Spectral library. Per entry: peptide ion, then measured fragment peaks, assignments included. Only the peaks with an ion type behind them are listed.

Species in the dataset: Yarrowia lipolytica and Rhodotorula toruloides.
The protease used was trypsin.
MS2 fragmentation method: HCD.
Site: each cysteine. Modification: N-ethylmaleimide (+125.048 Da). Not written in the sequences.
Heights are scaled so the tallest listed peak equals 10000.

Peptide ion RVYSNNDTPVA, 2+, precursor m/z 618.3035
<pre>
136.075 <384> [imm. Y]
169.134 <3892> [int. PV-CO]
189.124 <592> [y2]
197.129 <3210> [int. PV]
256.178 <398> [b2]
286.177 <5244> [y3]
387.228 <272> [y4]
416.687 <237> [b7-NH3++]
419.242 <1382> [b3]
425.201 <503> [b7++]
466.718 <602> [b8-H2O++]
467.213 <1035> [b8-NH3++]
475.722 <1429> [b8++]
506.273 <296> [b4]
515.246 <643> [b9-H2O++]
515.738 <271> [b9-NH3++]
524.250 <237> [b9++]
609.302 <345> [parent-H2O++]
620.319 <626> [b5]
734.360 <786> [b6]
832.358 <336> [b7-NH3]
849.393 <6631> [b7]
922.445 <1080> [a8]
932.431 <2935> [b8-H2O]
950.441 <10000> [b8]
</pre>
Probability correct: 0.99